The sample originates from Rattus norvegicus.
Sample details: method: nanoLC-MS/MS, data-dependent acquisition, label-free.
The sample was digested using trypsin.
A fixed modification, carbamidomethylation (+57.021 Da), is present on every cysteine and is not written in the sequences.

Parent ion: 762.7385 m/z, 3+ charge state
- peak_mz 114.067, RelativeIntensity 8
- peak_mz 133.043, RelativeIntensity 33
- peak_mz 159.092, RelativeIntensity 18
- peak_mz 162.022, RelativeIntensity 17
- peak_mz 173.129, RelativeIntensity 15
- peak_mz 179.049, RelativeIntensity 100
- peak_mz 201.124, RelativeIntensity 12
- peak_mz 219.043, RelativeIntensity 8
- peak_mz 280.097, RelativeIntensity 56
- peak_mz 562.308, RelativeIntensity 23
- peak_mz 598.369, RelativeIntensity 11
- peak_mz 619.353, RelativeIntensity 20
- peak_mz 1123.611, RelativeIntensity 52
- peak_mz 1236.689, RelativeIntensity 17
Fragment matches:
m/z 179.049: y1
m/z 280.097: y2
m/z 201.124: b2
m/z 598.369: b5
m/z 1123.611: b10
m/z 562.308: b10^2+
m/z 1236.689: b11
m/z 173.129: a2
m/z 133.043: imm. C(cam)
Candidate: LSLQRPALEDLLLGSEASLTC - 90%
Modifications: only the fixed ones; Bond coverage: 6 of 20; Cleavage: one end was not made by the enzyme; Residues whose order the peaks leave open: L1-S2, L3-R5, P6-D10, L12-L19